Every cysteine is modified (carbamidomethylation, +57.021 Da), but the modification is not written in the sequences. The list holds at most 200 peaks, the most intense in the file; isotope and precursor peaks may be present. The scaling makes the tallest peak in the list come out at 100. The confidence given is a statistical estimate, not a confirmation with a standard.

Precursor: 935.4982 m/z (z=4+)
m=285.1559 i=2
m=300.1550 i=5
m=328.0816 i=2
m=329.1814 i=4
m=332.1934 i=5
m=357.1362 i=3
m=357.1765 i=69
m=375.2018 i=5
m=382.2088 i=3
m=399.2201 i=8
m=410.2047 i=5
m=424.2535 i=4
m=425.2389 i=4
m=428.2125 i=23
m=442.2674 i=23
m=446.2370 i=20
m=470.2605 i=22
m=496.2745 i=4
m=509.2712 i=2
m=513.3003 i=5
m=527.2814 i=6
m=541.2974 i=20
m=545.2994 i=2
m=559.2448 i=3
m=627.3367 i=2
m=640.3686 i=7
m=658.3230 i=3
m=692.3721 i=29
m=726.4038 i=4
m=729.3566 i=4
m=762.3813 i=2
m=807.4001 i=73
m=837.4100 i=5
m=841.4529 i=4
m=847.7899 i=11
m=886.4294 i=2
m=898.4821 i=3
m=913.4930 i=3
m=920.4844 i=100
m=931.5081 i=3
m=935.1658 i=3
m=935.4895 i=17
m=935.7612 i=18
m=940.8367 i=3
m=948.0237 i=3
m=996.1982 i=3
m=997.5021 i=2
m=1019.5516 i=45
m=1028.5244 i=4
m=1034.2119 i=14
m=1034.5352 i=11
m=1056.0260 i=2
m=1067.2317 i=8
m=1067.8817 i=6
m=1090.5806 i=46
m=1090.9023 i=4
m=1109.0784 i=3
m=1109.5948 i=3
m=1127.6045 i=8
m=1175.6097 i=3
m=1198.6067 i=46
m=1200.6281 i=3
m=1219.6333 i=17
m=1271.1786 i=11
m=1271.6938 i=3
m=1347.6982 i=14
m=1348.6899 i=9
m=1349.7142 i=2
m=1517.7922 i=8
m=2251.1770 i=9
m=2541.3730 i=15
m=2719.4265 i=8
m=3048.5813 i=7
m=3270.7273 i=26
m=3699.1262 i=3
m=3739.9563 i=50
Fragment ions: y3 at 332.1934 | y4 at 446.2370 | y5 at 545.2994 | y6 at 692.3721 | y7 at 807.4001 | y8 at 920.4844 | y9 at 1019.5516 | y10 at 1090.5806 | y11 at 1219.6333 | y13 at 1347.6982 | y15 at 1517.7922 | y25 at 2541.3730 | y25^2+ at 1271.1786 | y25^3+ at 847.7899 | b4 at 357.1765 | b5 at 470.2605 | b6 at 541.2974 | b7 at 640.3686 | b9 at 841.4529 | b13 at 1198.6067 | a4 at 329.1814 | a5 at 442.2674 | a6 at 513.3003 | int. AVN at 285.1559 | int. ADI at 300.1550 | int. PVQG at 382.2088 | y13 M+1 at 1348.6899
Top hit: LGADIAVNSGKGDPVQGVKDATKGLGAEAVIDFVNNAK
Probability: 90%
PTMs: none
Elemental formula: C162H268N46O55
Calculated mass: 3737.9588 Da
Precursor error: +1.3 ppm
Matched intensity: 66%
Backbone bonds with an ion: 17 of 37
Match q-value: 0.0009
Species: Nitrososphaera viennensis

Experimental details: Organism of origin: Nitrososphaera viennensis EN76. The sample: strain: EN76; material: cells; treatment: copper limitation (TETA chelator); time: 13 days; extract: TRIzol protein extract. Cleaved with trypsin. Acquisition was done on Q Exactive Plus. The software merged each recognised isotope cluster into one peak at charge 1.